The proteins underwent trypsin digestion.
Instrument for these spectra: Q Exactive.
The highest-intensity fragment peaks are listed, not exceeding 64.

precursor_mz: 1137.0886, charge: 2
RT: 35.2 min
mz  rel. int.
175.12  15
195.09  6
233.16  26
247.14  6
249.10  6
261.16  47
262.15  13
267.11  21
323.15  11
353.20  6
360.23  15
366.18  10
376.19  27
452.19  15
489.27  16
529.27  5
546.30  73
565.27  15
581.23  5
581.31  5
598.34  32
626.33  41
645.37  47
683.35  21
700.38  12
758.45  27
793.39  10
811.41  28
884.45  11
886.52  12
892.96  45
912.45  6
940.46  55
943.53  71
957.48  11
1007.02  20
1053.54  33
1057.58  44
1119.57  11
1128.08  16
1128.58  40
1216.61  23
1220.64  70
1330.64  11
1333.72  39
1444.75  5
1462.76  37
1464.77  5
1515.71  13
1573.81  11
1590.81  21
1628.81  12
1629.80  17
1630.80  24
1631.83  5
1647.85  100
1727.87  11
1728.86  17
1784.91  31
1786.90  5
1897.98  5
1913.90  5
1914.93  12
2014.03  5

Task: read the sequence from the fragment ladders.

With a charge of 2+, the precursor at m/z 1137.0886 amounts to 2272.163 Da as a neutral molecule.

Reading from the C-terminal end, the y series starts at water plus a proton (19.018):
y1 175.12: +156.10 = R
y2 262.15: +87.03 = S
y3 376.19: +114.04 = N
y5 546.30: +170.11 = maybe A + V, or G + L/I; order not shown
y6 645.37: +99.07 = V
y7 758.45: +113.08 = L/I
y8 886.52: +128.07 = Q
y9 943.53: +57.01 = G
y10 1057.58: +114.05 = N
y11 1220.64: +163.06 = Y
y12 1333.72: +113.08 = L/I
y13 1462.76: +129.04 = E
y14 1590.81: +128.05 = Q
y15 1647.85: +57.04 = G
Last y ion to whole peptide (MH+): 625.32 = a stretch of undetermined residues

b ladder, read from the N-terminal end, beginning with a proton (1.007):
b2 261.16: +260.15 = maybe F + L/I; order not shown
b3 360.23: +99.07 = V
b4 489.27: +129.04 = E
b5 626.33: +137.06 = H
b6 683.35: +57.02 = G
b7 811.41: +128.06 = Q
b8 940.46: +129.05 = E
b9 1053.54: +113.08 = L/I
b10 1216.61: +163.07 = Y
b11 1330.64: +114.03 = N
b13 1515.71: +185.07 = maybe A + N, or G + Q; order not shown
b14 1628.81: +113.10 = L/I
b15 1727.87: +99.06 = V
b16 1784.91: +57.04 = G
b17 1897.98: +113.07 = L/I
End of the b ladder to MH+ - H2O: 357.18 = a stretch of undetermined residues

That gives [260.15 Da]VEHGQELYNGQLVGLNSR; these steps do not settle the rest. I and L are not distinguished.

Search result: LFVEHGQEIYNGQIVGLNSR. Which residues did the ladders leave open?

The gap of 260.15 is LF, calculated 260.152.
The peptide's calculated mass is 2272.160 Da.

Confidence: near certain
Fragment assignments:
ion	m/z
y1	175.12
y2	262.15
y3	376.19
y5	546.30
y6	645.37
y7	758.45
y8	886.52
y9	943.53
y10	1057.58
y11	1220.64
y12	1333.72
y13	1462.76
y14	1590.81
y15	1647.85
y17++	957.48
y18++	1007.02
b2	261.16
b3	360.23
b4	489.27
b5	626.33
b6	683.35
b7	811.41
b8	940.46
b9	1053.54
b10	1216.61
b11	1330.64
b13	1515.71
b14	1628.81
b15	1727.87
b16	1784.91
b16++	892.96
b17	1897.98
y5-NH3	529.27
y13-H2O	1444.75
y14-NH3	1573.81
y15-NH3	1630.80
b16-NH3++	884.45
a2	233.16
a5	598.34
a8	912.45
precursor-H2O++	1128.08
precursor-NH3++	1128.58
int(HG)	195.09
int(FV)	247.14
int(EH-H2O)	249.10
int(EH)	267.11
int(HGQ)	323.15
int(VEH)	366.18
int(EHGQ)	452.19
b14 M+1	1629.80